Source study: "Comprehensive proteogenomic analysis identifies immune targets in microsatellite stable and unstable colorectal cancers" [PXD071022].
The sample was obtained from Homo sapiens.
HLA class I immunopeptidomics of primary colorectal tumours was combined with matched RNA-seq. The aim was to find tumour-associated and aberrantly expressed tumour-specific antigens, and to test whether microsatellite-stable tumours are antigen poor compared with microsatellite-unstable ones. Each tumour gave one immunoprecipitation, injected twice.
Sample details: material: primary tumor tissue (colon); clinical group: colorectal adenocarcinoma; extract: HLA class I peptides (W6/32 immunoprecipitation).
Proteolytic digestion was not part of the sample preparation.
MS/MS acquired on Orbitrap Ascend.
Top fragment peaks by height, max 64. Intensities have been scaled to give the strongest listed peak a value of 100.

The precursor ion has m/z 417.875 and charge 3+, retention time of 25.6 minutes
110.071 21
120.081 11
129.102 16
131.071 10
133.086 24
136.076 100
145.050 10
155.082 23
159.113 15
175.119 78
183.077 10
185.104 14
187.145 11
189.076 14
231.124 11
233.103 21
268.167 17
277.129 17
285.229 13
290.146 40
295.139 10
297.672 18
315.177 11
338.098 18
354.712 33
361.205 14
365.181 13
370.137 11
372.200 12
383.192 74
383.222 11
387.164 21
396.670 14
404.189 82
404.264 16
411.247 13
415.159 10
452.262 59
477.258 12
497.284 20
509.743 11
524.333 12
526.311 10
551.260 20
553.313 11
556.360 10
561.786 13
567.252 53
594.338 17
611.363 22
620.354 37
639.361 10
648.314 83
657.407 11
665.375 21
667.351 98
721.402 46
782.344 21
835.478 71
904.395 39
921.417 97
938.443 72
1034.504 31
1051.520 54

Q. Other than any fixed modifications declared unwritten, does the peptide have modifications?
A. Nope.

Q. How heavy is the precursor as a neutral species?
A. By the relation M = (m/z − 1.00728) × 3, M is 1250.603 Da.

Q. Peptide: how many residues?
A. Peptide length = 10 residues.

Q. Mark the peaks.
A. [(175.119, "y1 +R"), (290.146, "y2 +D"), (404.189, "y3 +N"), (567.252, "y4 +Y"), (782.344, "y6 +TN"), (938.443, "y7 +R"), (1051.520, "y8 +I"), (561.786, "y9^2+ +A"), (387.164, "y3-NH3"), (921.417, "y7-NH3"), (1034.504, "y8-NH3"), (183.077, "b2-H2O"), (452.262, "b4-H2O"), (553.313, "b5-H2O"), (667.351, "b6-H2O"), (372.200, "internal RTN"), (136.076, "imm Y")]

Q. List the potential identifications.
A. EAIRTNYNDR
Certainty: 0.99

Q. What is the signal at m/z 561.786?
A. m/z 561.786, ion y9^2+, the last 9 residues (AIRTNYNDR), charge 2+.